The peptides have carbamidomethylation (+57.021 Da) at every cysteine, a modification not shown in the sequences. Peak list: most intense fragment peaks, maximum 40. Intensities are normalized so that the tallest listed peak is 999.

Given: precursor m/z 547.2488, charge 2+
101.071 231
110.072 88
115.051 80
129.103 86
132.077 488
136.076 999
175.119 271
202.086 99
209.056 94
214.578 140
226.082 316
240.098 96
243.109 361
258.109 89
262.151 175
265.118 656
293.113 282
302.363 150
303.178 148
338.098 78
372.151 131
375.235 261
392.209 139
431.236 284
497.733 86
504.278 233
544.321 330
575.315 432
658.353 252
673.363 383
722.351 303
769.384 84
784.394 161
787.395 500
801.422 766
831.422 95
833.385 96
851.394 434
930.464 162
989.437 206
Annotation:
m/z 175.119: y1
m/z 262.151: y2
m/z 375.235: y3
m/z 504.278: y4
m/z 575.315: y5
m/z 722.351: y6
m/z 851.394: y7
m/z 243.109: b2
m/z 372.151: b3
m/z 658.353: y6-CH4SO
m/z 787.395: y7-CH4SO
m/z 833.385: y7-H2O
m/z 226.082: b2-NH3
m/z 101.071: Q immonium
ID: NQEM[+15.9949]AELSR (confidence 90%)
Chemical formula: C42H72N14O18S; Theoretical neutral mass: 1092.4870 Da; Explained intensity: 39%; Bond coverage: 7 of 8; Measured neutral mass: 1092.483 Da; Stretches of unproven order: N1-Q2
Looks chimeric with: YQQEIQQR/2 at m/z 546.78, with y2 303.178, y3 431.236, y4 544.321, y5 673.363, y6 801.422

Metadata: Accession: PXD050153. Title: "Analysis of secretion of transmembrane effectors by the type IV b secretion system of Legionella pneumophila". In terms of species, the sample is from Legionella pneumophila. The enzyme used for digestion was trypsin. MS2 spectra: HCD, acquired on Q Exactive.